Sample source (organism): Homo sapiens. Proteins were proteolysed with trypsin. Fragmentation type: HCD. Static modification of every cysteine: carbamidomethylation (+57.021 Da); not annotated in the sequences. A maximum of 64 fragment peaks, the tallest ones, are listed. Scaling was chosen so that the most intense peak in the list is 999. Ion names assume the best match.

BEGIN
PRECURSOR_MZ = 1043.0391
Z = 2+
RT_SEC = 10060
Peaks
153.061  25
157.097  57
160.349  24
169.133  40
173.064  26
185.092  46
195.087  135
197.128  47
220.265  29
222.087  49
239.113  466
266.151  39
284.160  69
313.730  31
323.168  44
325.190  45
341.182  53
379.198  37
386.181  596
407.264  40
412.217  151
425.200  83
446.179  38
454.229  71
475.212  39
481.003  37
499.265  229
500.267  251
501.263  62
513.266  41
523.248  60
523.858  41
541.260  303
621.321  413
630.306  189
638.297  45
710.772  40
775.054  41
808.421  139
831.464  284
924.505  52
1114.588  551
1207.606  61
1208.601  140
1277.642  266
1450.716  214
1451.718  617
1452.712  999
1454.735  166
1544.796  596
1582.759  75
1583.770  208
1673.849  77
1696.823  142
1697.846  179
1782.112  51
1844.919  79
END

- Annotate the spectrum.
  [(425.200, "y3"), (621.321, "y5"), (831.464, "y7"), (1114.588, "y9"), (1277.642, "y10"), (1544.796, "y13"), (1673.849, "y14"), (185.092, "b2"), (284.160, "b3"), (341.182, "b4"), (412.217, "b5"), (541.260, "b6"), (808.421, "b9"), (266.151, "b3-H2O"), (323.168, "b4-H2O"), (523.248, "b6-H2O"), (157.097, "a2"), (513.266, "a6"), (407.264, "internal PLPV"), (454.229, "internal PVGAE")]

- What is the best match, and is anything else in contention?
  SPVGAEPAVYPWPLPVYDK
Conf.: confident, 99%

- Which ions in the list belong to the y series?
  y3, y5, y7, y9, y10, y13 and y14.

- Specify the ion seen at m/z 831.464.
  What appears at m/z 831.464 is y7, namely the last 7 residues (PLPVYDK), charge 1+.

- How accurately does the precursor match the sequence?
  Theory gives m/z 1043.0382; the error is then +0.8 ppm.

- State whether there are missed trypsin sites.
  No missed cleavages.